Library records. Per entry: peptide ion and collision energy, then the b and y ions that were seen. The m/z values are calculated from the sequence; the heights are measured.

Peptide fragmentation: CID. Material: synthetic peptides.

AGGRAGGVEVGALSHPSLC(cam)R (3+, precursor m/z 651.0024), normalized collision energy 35
186.087 1 b3
207.116 1 b5 2+
268.136 1 y4 2+
313.672 2 b8 2+
316.663 2 y5 2+
335.150 1 y2
342.188 2 b4
378.193 2 b9 2+
385.192 8 y6 2+
413.226 2 b5
427.728 4 b10 2+
428.708 6 y7 2+
448.234 5 y3
456.238 10 b11 2+
470.247 2 b6
485.250 5 y8 2+
491.757 16 b12 2+
520.769 4 y9 2+
527.268 3 b7
535.266 7 y4
548.299 7 b13 2+
549.280 7 y10 2+
591.815 5 b14 2+
598.814 10 y11 2+
626.337 4 b8
632.318 100 y5
660.344 7 b15 2+
663.335 1 y12 2+
708.871 2 b16 2+
712.869 3 y13 2+
741.380 3 y14 2+
752.387 5 b17 2+
755.379 14 b9
769.377 23 y6
805.409 6 y16 2+
808.929 3 b18 2+
854.448 11 b10
856.409 30 y7
883.460 2 y17 2+
888.944 7 b19 2+
911.469 5 b11
940.481 1 y19 2+
969.493 6 y8
982.506 18 b12
1040.531 2 y9
1095.591 11 b13
1097.552 6 y10
1182.623 10 b14
1196.620 1 y11
1319.682 1 b15
1325.663 1 y12
1424.731 1 y13

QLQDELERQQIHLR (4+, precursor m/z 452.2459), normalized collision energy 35
142.425 1 y3 3+
175.119 3 y1
180.120 1 y4 3+
213.135 6 y3 2+
242.150 3 b2
265.493 1 y6 3+
269.677 2 y4 2+
288.203 12 y2
317.526 8 y7 3+
360.540 6 y8 3+
370.208 1 b3
397.735 1 y6 2+
398.235 48 y9 3+
425.262 35 y3
441.249 85 y10 3+
475.786 4 y7 2+
479.592 100 y11 3+
485.235 3 b4
522.278 58 y12 3+
538.346 5 y4
540.307 29 y8 2+
544.622 1 b13 3+
559.973 5 y13 3+
570.786 12 b9 2+
614.278 2 b5
634.815 2 b10 2+
661.370 4 y10 2+
666.405 1 y5
691.357 1 b11 2+
718.884 2 y11 2+
727.362 1 b6
782.913 1 y12 2+
794.463 1 y6
816.429 1 b13 2+
839.455 1 y13 2+
1012.506 1 b8
1140.564 1 b9

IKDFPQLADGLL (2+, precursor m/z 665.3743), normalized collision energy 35
242.186 4 b2
245.186 4 y2
302.207 4 y3
357.213 14 b3
417.234 7 y4
421.742 1 b7 2+
488.271 22 y5
504.282 43 b4
514.774 1 b9 2+
543.285 20 b10 2+
599.827 100 b11 2+
601.334 26 b5
601.356 26 y6
608.832 10 y11 2+
729.393 32 b6
729.414 32 y7
826.467 81 y8
842.477 52 b7
913.514 39 b8
973.535 11 y9
1028.541 23 b9
1085.563 20 b10
1088.562 14 y10
1198.647 14 b11
1216.657 2 y11

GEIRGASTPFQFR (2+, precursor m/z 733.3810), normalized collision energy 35
300.155 1 b3
322.187 1 y2
336.177 1 b7 2+
386.701 1 b8 2+
398.211 1 y6 2+
435.227 1 b9 2+
450.246 1 y3
456.257 2 b4
477.246 1 y8 2+
513.278 1 b5
572.791 1 b11 2+
583.807 1 y10 2+
584.315 1 b6
597.314 1 y4
640.349 100 y11 2+
646.325 1 b12 2+
671.347 1 b7
694.367 6 y5
772.395 3 b8
795.415 2 y6
869.448 1 b9
882.447 4 y7
953.484 2 y8
1010.505 12 y9
1016.516 2 b10
1144.575 3 b11
1166.607 1 y10
1291.643 2 b12

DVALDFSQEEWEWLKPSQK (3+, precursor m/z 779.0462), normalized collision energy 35
230.132 1 y4 2+
286.140 31 b3
294.179 1 y5 2+
350.721 1 y6 2+
362.203 1 y3
399.224 18 b4
443.761 3 y7 2+
459.256 6 y4
508.282 3 y8 2+
514.251 10 b5
587.351 5 y5
601.322 6 y9 2+
661.319 14 b6
665.843 5 y10 2+
700.435 1 y6
730.364 17 y11 2+
748.351 11 b7
794.394 20 y12 2+
837.910 100 y13 2+
876.410 3 b8
886.515 1 y7
938.941 1 b15 2+
987.468 2 b16 2+
1005.452 2 b9
1015.557 1 y8
1030.984 1 b17 2+
1095.013 1 b18 2+
1110.552 1 y18 2+
1134.495 2 b10
1201.636 1 y9
1320.574 1 b11
1330.679 1 y10
1449.617 1 b12
1459.722 1 y11
1587.780 1 y12
1635.696 1 b13
1674.812 1 y13
1748.780 1 b14

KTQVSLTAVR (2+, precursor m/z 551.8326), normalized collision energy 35
175.119 6 y1
230.150 16 b2
274.187 2 y2
280.182 1 y5 2+
329.200 9 b6 2+
345.224 6 y3
358.208 3 b3
373.232 2 y7 2+
379.724 1 b7 2+
415.243 1 b8 2+
437.261 3 y8 2+
446.272 17 y4
457.277 11 b4
487.785 8 y9 2+
544.309 8 b5
559.356 15 y5
646.388 82 y6
657.393 5 b6
745.457 54 y7
758.441 3 b7
829.478 5 b8
873.515 64 y8
928.546 9 b9
974.563 100 y9

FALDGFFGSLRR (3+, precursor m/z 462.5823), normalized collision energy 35
166.114 1 y2 2+
175.119 2 y1
219.113 16 b2
222.656 1 y3 2+
266.172 1 y4 2+
331.220 1 y2
332.197 5 b3
368.217 1 y6 2+
441.751 4 y7 2+
444.304 18 y3
447.224 5 b4
470.262 10 y8 2+
504.245 1 b5
527.775 16 y9 2+
531.336 1 y4
584.317 100 y10 2+
588.358 2 y5
606.314 1 b11 2+
619.836 16 y11 2+
651.314 1 b6
735.426 1 y6
798.382 1 b7
939.516 1 y8
942.436 1 b9

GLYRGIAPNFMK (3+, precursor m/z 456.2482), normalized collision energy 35
139.580 1 y2 2+
147.113 2 y1
171.113 6 b2
213.114 2 y3 2+
245.642 1 b4 2+
270.136 1 y4 2+
274.153 1 b5 2+
278.153 1 y2
318.662 57 y5 2+
330.695 16 b6 2+
334.176 1 b3
354.181 24 y6 2+
366.214 51 b7 2+
410.723 2 y7 2+
425.222 2 y3
439.234 3 y8 2+
471.761 1 b9 2+
490.277 3 b4
517.284 1 y9 2+
539.265 1 y4
545.296 4 b10 2+
598.816 100 y10 2+
610.816 11 b11 2+
636.317 56 y5
655.358 1 y11 2+
660.383 10 b6
707.354 15 y6
731.420 17 b7
820.439 1 y7
877.460 1 y8

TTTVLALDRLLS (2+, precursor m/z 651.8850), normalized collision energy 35
203.103 1 b2
219.134 4 y2
304.150 1 b3
332.218 1 y3
403.219 1 b4
486.280 16 b9 2+
488.319 3 y4
500.314 1 y9 2+
516.303 2 b5
542.822 49 b10 2+
587.340 2 b6
599.364 100 b11 2+
601.361 1 y11 2+
603.346 6 y5
700.424 3 b7
716.430 6 y6
787.467 7 y7
815.451 2 b8
900.551 5 y8
971.552 15 b9
999.620 1 y9
1084.636 61 b10
1100.667 1 y10
1197.720 1 b11

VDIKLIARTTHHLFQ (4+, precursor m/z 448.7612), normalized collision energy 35
147.076 8 y1
215.103 6 b2
227.787 1 y5 3+
228.644 1 b4 2+
272.648 1 y4 2+
285.186 1 b5 2+
294.145 4 y2
295.152 1 y7 3+
303.868 1 b8 3+
328.187 3 b3
337.550 1 b9 3+
341.177 1 y5 2+
341.729 1 b6 2+
347.186 1 y8 3+
371.233 1 b10 3+
377.247 1 b7 2+
407.229 1 y3
408.560 1 y10 3+
416.919 22 b11 3+
455.298 1 b8 2+
456.282 1 b4
462.605 19 b12 3+
488.953 2 y12 3+
500.300 100 b13 3+
526.647 39 y13 3+
544.288 1 y4
556.345 6 b10 2+
569.366 1 b5
612.336 1 y10 2+
624.875 10 b11 2+
668.878 3 y11 2+
693.404 10 b12 2+
732.925 1 y12 2+
749.946 8 b13 2+
753.487 1 b7
782.394 1 y6
823.480 1 b14 2+
883.442 1 y7
1111.683 1 b10
1248.742 1 b11

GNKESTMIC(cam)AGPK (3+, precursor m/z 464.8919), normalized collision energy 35
147.113 4 y1
151.097 1 y3 2+
172.072 4 b2
215.108 2 b4 2+
244.166 7 y2
266.631 14 y5 2+
300.167 26 b3
301.187 22 y3
309.148 8 b6 2+
323.173 42 y6 2+
372.224 41 y4
374.668 25 b7 2+
388.693 48 y7 2+
429.209 18 b4
431.210 46 b8 2+
439.217 9 y8 2+
482.733 3 y9 2+
511.226 5 b9 2+
516.241 7 b5
532.255 100 y5
546.744 13 b10 2+
547.254 13 y10 2+
575.255 12 b11 2+
611.302 84 y11 2+
617.289 24 b6
623.781 7 b12 2+
645.339 100 y6
668.323 4 y12 2+
748.329 31 b7
776.379 14 y7
861.413 4 b8
877.427 1 y8
964.459 1 y9
1092.481 1 b10
1093.502 1 y10

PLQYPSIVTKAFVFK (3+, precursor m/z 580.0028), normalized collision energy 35
197.128 1 y3 2+
211.144 12 b2
270.663 1 y4 2+
294.181 2 y2
306.181 1 y5 2+
339.203 15 b3
393.250 2 y3
420.753 6 y7 2+
470.287 6 y8 2+
502.266 9 b4
526.829 2 y9 2+
540.318 3 y4
564.327 8 b10 2+
599.319 1 b5
611.355 9 y5
618.871 32 y11 2+
673.379 2 b12 2+
686.351 4 b6
700.403 58 y12 2+
739.450 11 y6
764.432 100 y13 2+
799.435 7 b7
820.974 24 y14 2+
840.498 10 y7
898.503 5 b8
939.566 4 y8
999.551 2 b9
1052.650 1 y9
1127.646 1 b10
1139.682 1 y10
1236.735 3 y11
1399.798 1 y12

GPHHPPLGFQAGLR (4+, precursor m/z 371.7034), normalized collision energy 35
144.605 1 y2 2+
146.574 1 b3 2+
155.081 1 b2
173.116 5 y3 2+
175.119 8 y1
176.089 1 b5 3+
208.440 4 b6 3+
208.634 4 y4 2+
215.103 1 b4 2+
246.134 1 b7 3+
263.630 6 b5 2+
288.203 7 y2
292.140 1 b3
312.156 1 b6 2+
314.164 3 b9 3+
345.224 53 y3
346.198 8 y6 2+
356.851 100 b10 3+
368.698 1 b7 2+
374.709 1 y7 2+
380.530 22 b11 3+
397.209 12 b8 2+
399.537 8 b12 3+
416.262 53 y4
429.199 2 b4
431.251 1 y8 2+
437.232 2 b13 3+
443.911 2 y12 3+
470.743 47 b9 2+
476.262 1 y13 3+
526.252 9 b5
528.303 3 y10 2+
534.772 61 b10 2+
544.320 1 y5
570.291 3 b11 2+
598.802 2 b12 2+
623.305 1 b6
665.362 1 y12 2+
940.479 1 b9
958.547 1 y9